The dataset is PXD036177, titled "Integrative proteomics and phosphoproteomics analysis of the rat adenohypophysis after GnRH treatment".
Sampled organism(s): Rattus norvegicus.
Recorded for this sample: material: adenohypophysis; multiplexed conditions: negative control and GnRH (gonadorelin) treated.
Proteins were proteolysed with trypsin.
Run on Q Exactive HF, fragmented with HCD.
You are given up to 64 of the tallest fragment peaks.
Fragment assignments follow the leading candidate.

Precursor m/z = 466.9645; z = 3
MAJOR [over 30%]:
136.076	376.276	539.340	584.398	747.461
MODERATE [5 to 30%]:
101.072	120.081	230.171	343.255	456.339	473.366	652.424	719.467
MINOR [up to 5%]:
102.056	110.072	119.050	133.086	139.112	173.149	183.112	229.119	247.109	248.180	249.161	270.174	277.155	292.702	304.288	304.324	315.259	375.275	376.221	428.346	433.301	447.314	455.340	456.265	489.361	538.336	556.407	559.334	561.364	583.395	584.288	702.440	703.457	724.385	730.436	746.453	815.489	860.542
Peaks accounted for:
- 101.072: immonium Q
- 136.076: immonium Y
- 230.171: whole tag
- 249.161: int. YL-CO
- 270.174: y2^2
- 277.155: int. YL
- 315.259: a1
- 343.255: b1
- 376.276: y1
- 428.346: a2
- 456.339: b2
- 539.340: y2
- 556.407: a3
- 584.398: b3
- 652.424: y3
- 719.467: a4
- 730.436: b4-NH3
- 747.461: b4
- 815.489: y4
- 860.542: b5
Proposed sequence: (tmt)-LLQYLYK(tmt) (99%)
Elemental formula: C63[13C]8H113N11[15N]2O15
Calculated monoisotopic mass: 1397.8688 Da
Intensity explained: 86%
Bond coverage: 6 of 6
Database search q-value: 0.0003
Order taken from the database: none